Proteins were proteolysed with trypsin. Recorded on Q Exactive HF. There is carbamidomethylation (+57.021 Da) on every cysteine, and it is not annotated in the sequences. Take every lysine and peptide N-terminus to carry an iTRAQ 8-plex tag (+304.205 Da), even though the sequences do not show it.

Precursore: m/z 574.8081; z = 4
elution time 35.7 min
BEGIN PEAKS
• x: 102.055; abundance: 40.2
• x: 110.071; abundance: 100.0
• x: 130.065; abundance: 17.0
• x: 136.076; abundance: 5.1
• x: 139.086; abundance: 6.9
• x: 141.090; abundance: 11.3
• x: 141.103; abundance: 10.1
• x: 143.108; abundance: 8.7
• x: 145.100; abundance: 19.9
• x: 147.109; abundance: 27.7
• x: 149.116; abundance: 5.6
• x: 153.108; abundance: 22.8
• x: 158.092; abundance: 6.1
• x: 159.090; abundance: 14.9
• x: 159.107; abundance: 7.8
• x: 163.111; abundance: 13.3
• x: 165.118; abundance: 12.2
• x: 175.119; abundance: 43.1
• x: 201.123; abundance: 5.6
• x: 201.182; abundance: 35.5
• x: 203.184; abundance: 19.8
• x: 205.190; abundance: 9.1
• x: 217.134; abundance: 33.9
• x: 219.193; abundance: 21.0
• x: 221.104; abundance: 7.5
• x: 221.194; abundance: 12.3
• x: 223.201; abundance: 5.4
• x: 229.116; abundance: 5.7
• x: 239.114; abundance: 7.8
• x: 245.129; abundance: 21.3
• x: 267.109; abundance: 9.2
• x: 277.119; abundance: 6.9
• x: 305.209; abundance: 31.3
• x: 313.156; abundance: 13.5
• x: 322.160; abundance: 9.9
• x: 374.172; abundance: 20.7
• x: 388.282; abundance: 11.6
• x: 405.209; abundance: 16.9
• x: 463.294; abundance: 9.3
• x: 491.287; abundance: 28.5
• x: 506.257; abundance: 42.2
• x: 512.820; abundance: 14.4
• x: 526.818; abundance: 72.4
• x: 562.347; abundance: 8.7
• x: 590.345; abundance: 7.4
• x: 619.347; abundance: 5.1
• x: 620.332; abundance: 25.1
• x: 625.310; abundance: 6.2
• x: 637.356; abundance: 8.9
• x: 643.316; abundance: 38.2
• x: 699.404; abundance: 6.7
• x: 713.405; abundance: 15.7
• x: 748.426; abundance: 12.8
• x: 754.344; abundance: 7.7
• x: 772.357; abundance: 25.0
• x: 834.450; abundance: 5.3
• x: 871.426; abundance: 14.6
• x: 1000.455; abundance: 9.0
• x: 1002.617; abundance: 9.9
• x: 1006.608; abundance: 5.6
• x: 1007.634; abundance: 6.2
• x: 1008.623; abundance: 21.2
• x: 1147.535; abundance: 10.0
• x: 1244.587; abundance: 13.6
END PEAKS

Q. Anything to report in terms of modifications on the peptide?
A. No modification to report.

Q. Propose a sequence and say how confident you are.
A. WEKPFEVEHTTER
Chance of being right: 99%

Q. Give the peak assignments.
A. 102.055 -> Imm-E, 110.071 -> Imm-H, 158.092 -> y1-NH3+, 159.090 -> Imm-W, 175.119 -> y1+, 201.123 -> internal EV-CO, 217.134 -> internal PF-CO, 221.104 -> internal HT-H2O, 229.116 -> internal EV, 239.114 -> internal HT, 245.129 -> internal PF, 267.109 -> internal EH, 277.119 -> internal FE, 305.209 -> tag ion, 313.156 -> y5-H2O++, 322.160 -> y5++, 374.172 -> internal PFE, 405.209 -> y3+, 463.294 -> a1+, 491.287 -> b1+, 506.257 -> y4+, 526.818 -> b3++, 562.347 -> internal EK, 620.332 -> b2+, 625.310 -> y5-H2O+, 643.316 -> y5+, 713.405 -> b6++, 754.344 -> y6-H2O+, 772.357 -> y6+, 871.426 -> y7+, 1000.455 -> y8+, 1147.535 -> y9+, 1244.587 -> y10+